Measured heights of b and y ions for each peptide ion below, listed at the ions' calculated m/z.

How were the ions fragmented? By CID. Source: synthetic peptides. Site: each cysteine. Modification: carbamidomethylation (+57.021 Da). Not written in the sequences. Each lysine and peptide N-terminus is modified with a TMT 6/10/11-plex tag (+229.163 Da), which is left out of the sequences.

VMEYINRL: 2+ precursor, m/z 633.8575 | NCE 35
329.239 ... 36 <b1>
460.279 ... 18 <b2>
515.330 ... 9 <y4>
568.310 ... 91 <b7^2>
589.322 ... 100 <b3>
678.393 ... 82 <y5>
752.385 ... 82 <b4>
807.436 ... 27 <y6>
865.469 ... 64 <b5>
938.476 ... 82 <y7>
979.512 ... 27 <b6>

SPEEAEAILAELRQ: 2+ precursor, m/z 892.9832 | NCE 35
317.202 ... 20 <b1>
414.255 ... 4 <b2>
416.262 ... 20 <y3>
421.758 ... 2 <y7^2>
543.298 ... 12 <b3>
545.304 ... 5 <y4>
557.317 ... 2 <y10^2>
616.341 ... 9 <y5>
621.838 ... 5 <y11^2>
672.340 ... 21 <b4>
686.359 ... 3 <y12^2>
729.425 ... 18 <y6>
734.886 ... 10 <y13^2>
743.377 ... 15 <b5>
819.949 ... 100 <b13^2>
842.509 ... 34 <y7>
872.420 ... 25 <b6>
913.547 ... 13 <y8>
943.457 ... 23 <b7>
1042.589 ... 7 <y9>
1056.541 ... 22 <b8>
1113.626 ... 20 <y10>
1169.625 ... 10 <b9>
1240.662 ... 7 <b10>
1242.669 ... 11 <y11>
1369.705 ... 19 <b11>
1371.711 ... 5 <y12>
1468.764 ... 30 <y13>
1482.789 ... 2 <b12>
1638.890 ... 2 <b13>

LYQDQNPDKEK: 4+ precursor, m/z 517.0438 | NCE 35
358.890 ... 23 <y5^3>
376.276 ... 3 <y1>
396.904 ... 3 <y6^3>
431.792 ... 11 <y3^2>
477.933 ... 4 <y8^3>
489.305 ... 4 <y4^2>
505.318 ... 5 <y2>
506.318 ... 19 <b2>
537.832 ... 100 <y5^2>
594.853 ... 47 <y6^2>
634.376 ... 3 <b3>
658.882 ... 9 <y7^2>
716.396 ... 15 <y8^2>
749.403 ... 3 <b4>
780.425 ... 2 <y9^2>
991.505 ... 2 <b6>

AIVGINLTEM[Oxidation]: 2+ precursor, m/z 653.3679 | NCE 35
295.096 ... 24 <y2>
301.207 ... 3 <b1>
396.144 ... 40 <y3>
414.291 ... 17 <b2>
509.228 ... 17 <y4>
513.360 ... 26 <b3>
570.381 ... 5 <b4>
623.271 ... 57 <y5>
683.465 ... 67 <b5>
736.355 ... 1 <y6>
793.376 ... 22 <y7>
797.508 ... 27 <b6>
892.444 ... 19 <y8>
910.592 ... 77 <b7>
1005.529 ... 2 <y9>
1011.640 ... 83 <b8>
1140.683 ... 100 <b9>

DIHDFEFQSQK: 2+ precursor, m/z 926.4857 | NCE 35
345.197 ... 34 <b1>
376.276 ... 13 <y1>
458.281 ... 20 <b2>
493.743 ... 1 <b6^2>
504.334 ... 6 <y2>
567.277 ... 9 <b7^2>
591.366 ... 25 <y3>
595.340 ... 20 <b3>
697.849 ... 7 <y9^2>
710.367 ... 100 <b4>
719.425 ... 15 <y4>
738.852 ... 1 <b10^2>
754.391 ... 19 <y10^2>
857.435 ... 16 <b5>
866.493 ... 47 <y5>
986.478 ... 32 <b6>
995.536 ... 18 <y6>
1133.547 ... 13 <b7>
1142.604 ... 94 <y7>
1257.631 ... 37 <y8>
1261.605 ... 17 <b8>
1348.637 ... 3 <b9>
1394.690 ... 30 <y9>
1476.696 ... 8 <b10>
1507.774 ... 18 <y10>

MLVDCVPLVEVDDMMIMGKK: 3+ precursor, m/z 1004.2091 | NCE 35
361.211 ... 4 <b1>
376.276 ... 6 <y1>
395.781 ... 2 <y3^2>
461.301 ... 2 <y4^2>
474.295 ... 6 <b2>
517.843 ... 2 <y5^2>
573.363 ... 7 <b3>
583.364 ... 2 <y6^2>
648.884 ... 9 <y7^2>
688.390 ... 14 <b4>
706.397 ... 11 <y8^2>
733.534 ... 5 <y2>
763.911 ... 2 <y9^2>
790.555 ... 12 <y3>
813.445 ... 6 <y10^2>
848.421 ... 10 <b5>
877.966 ... 2 <y11^2>
921.596 ... 13 <y4>
927.501 ... 6 <y12^2>
947.489 ... 29 <b6>
984.043 ... 100 <y13^2>
1032.569 ... 20 <y14^2>
1034.680 ... 7 <y5>
1044.542 ... 2 <b7>
1082.103 ... 3 <y15^2>
1157.626 ... 3 <b8>
1162.119 ... 13 <y16^2>
1165.720 ... 5 <y6>
1256.694 ... 4 <b9>
1269.166 ... 2 <y18^2>
1296.761 ... 4 <y7>
1318.176 ... 3 <b19^2>
1325.708 ... 4 <y19^2>
1385.737 ... 2 <b10>
1411.788 ... 3 <y8>
1526.814 ... 2 <y9>
1599.832 ... 2 <b12>
1714.859 ... 1 <b13>
1754.926 ... 2 <y11>
1853.994 ... 3 <y12>